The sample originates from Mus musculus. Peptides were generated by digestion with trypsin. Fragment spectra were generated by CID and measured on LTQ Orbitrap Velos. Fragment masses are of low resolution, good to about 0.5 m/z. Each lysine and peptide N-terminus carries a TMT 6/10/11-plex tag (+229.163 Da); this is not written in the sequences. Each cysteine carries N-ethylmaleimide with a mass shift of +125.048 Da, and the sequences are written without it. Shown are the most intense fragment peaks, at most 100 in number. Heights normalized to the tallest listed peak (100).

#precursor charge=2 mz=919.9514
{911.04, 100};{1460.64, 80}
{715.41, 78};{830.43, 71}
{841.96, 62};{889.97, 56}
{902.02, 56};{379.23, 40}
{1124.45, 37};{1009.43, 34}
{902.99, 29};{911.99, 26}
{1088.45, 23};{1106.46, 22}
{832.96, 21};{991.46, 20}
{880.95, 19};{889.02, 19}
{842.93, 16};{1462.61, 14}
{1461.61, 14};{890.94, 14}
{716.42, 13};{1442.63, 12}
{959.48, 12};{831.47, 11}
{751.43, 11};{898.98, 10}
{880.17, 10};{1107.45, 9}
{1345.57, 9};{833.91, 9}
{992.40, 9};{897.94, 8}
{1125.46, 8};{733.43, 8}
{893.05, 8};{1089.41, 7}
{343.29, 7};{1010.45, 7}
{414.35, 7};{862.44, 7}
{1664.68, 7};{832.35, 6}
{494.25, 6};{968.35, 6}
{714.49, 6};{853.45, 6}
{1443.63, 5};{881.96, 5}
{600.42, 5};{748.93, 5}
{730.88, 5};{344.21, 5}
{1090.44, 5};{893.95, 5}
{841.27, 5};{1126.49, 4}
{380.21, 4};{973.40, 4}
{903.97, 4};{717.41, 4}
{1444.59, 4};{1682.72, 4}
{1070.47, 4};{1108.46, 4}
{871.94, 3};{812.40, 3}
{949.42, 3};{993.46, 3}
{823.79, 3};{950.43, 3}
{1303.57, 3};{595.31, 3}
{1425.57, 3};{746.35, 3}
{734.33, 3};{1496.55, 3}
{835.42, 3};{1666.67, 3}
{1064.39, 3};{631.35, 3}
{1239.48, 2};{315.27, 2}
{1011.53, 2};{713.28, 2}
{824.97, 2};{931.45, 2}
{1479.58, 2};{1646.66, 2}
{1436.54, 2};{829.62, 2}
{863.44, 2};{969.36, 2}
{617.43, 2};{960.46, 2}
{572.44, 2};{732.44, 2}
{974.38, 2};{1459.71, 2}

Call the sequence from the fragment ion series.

The precursor, m/z 919.9514 with charge state 2+, has neutral mass 1837.888 Da.

In the y series, reading runs from the C-terminus and begins at water plus a proton (19.018):
y ion 379.23: +360.21 = a stretch of undetermined residues
y ion 494.25: +115.02 = D
y ion 751.43: +257.18 = a gap that fits A + W, or E + Q, or R + T (order open)
y ion 1009.43: +258.00 = maybe E + E
y ion 1124.45: +115.02 = D
y ion 1239.48: +115.03 = D
y ion 1425.57: +186.09 = W
y ion 1496.55: +70.98 = A
Last y ion to whole peptide (MH+): 342.35 = L/I with the terminal +229.16

b series, N-terminal end first, starting from the mass of a proton (1.007):
b1 343.29: +342.28 = L/I with the terminal +229.16
b2 414.35: +71.06 = A
b3 600.42: +186.07 = W
b4 715.41: +114.99 = D
b5 830.43: +115.02 = D
b6 959.48: +129.05 = E
b7 1088.45: +128.97 = E
b9 1345.57: +257.12 = a gap that fits A + W, or E + Q, or R + T (order open)
b10 1460.64: +115.07 = D
b12 1664.68: +204.04 = a gap that fits F + G, or G + M(+15.99) (order open)
(MH+ - H2O) less the final b ion: 156.20 = R

These singly charged ions give only part of the sequence: LAWDDEE[257.12 Da]D[204.04 Da]R. L = Leu or Ile.

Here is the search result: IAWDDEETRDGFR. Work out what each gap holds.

Gap 257.12 -> TR (257.149)
Gap 204.04 -> GF (204.090)
The whole peptide comes to 1837.880 Da, against 1837.888 measured.

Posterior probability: 99%
Fragment annotation:
315.27 a1
343.29 b1
379.23 y3
380.21 y3 M+1
414.35 b2
494.25 y4
572.44 a3
600.42 b3
713.28 y11²⁺
715.41 b4
716.42 b4 M+1
733.43 y6-H2O
748.93 y12²⁺
751.43 y6
812.40 b5-H2O
830.43 b5
831.47 b5 M+1
832.96 b12²⁺
862.44 y7-H2O
911.04 precursor-H2O²⁺
931.45 a6
959.48 b6
960.46 b6 M+1
991.46 y8-H2O
1009.43 y8
1010.45 y8 M+1
1070.47 b7-H2O
1088.45 b7
1089.41 b7 M+1
1106.46 y9-H2O
1124.45 y9
1125.46 y9 M+1
1239.48 y10
1345.57 b9
1425.57 y11
1442.63 b10-H2O
1460.64 b10
1461.61 b10 M+1
1479.58 y12-NH3
1496.55 y12
1646.66 b12-H2O
1664.68 b12